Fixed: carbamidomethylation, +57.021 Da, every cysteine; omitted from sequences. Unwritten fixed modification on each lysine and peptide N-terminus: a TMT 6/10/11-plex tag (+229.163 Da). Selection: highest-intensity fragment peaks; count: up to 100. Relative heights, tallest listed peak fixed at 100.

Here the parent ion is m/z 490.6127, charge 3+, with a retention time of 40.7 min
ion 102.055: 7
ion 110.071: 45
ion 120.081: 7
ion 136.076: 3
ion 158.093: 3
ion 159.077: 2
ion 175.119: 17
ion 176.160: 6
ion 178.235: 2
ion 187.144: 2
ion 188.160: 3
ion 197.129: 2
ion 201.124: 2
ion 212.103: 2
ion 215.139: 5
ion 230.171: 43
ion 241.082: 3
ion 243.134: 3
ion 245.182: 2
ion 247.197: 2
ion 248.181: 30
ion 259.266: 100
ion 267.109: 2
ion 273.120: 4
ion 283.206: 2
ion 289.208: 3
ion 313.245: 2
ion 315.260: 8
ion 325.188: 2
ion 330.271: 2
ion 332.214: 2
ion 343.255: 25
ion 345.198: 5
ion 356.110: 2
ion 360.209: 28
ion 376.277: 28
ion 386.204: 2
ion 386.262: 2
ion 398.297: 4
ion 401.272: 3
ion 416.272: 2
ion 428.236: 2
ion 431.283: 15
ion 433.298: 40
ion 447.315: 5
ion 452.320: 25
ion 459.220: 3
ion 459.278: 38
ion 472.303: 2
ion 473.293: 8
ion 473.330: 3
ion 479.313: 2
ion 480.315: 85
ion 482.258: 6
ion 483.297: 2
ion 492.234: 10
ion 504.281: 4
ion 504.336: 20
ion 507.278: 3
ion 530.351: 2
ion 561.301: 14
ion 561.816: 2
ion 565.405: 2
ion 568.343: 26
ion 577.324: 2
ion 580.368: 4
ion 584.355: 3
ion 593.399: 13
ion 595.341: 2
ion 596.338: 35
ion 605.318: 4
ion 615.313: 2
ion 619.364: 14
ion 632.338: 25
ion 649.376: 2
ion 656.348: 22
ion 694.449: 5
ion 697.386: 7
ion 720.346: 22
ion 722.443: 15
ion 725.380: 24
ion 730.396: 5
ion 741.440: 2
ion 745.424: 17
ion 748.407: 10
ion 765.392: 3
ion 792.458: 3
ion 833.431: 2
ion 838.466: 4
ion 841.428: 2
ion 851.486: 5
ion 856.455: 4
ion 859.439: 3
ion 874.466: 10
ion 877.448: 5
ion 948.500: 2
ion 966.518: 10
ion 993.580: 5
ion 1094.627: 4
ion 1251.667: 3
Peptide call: LHLEEDAGK
How sure: 90%
Other possibilities: none
Modifications: only the fixed ones | Theoretical neutral mass: 1468.8291 Da | Mass error: -8.7 ppm | Share of listed intensity explained: 40% | Species: Bacillus subtilis
Peak annotations: 376.277 is y(1); 433.298 is y(2); 504.336 is y(3); 619.364 is y(4); 748.407 is y(5); 877.448 is y(6); 343.255 is b(1); 480.315 is b(2); 593.399 is b(3); 722.443 is b(4); 851.486 is b(5); 966.518 is b(6); 416.272 is y(2)-NH3; 730.396 is y(5)-H2O; 859.439 is y(6)-H2O; 948.500 is b(6)-H2O; 315.260 is a(1); 452.320 is a(2); 565.405 is a(3); 694.449 is a(4); 102.055 is immonium E; 110.071 is immonium H; 230.171 is tag ion

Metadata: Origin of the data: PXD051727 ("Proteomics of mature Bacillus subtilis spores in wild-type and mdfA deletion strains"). Species of origin: Bacillus subtilis PY79. The sample: strain: PY79; material: mature spores; extract: high pH reversed-phase peptide fraction; fraction: 3. Proteins were proteolysed with trypsin. The measurements were made on Orbitrap Fusion.